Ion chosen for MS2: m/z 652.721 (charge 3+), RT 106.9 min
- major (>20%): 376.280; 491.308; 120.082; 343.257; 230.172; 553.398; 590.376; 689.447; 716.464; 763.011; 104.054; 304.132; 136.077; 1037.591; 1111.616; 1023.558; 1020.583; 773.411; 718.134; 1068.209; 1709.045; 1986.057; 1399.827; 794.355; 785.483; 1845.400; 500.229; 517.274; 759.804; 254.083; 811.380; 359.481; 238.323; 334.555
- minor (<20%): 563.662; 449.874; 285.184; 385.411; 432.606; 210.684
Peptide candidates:
- (tmt)-IPLYSFSMVVVDK(tmt)	high
Molecular formula: C87[13C]8H152N16[15N]2O23S
Calculated monoisotopic mass: 1955.1208 Da
Intensity explained: 52%
Bonds covered: 8 of 12
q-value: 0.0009
Neutral mass: 1955.141 Da
Order not fixed by the main ion series: P2-L3, S5-S7, M8-V9
What each peak is:
| m/z | ion |
|---|---|
| 376.28 | y1 |
| 491.31 | y2 |
| 590.38 | y3 |
| 689.45 | y4 |
| 343.26 | b1 |
| 553.40 | b3 |
| 716.46 | b4 |
| 1037.59 | b7 |
| 785.48 | b5-18 |
| 104.05 | imm M |
| 120.08 | imm F |
| 136.08 | imm Y |
| 230.17 | cleaved tag |

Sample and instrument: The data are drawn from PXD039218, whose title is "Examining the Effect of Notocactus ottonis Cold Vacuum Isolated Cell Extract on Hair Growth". Proteins were digested with trypsin. Setup: Q Exactive, HCD.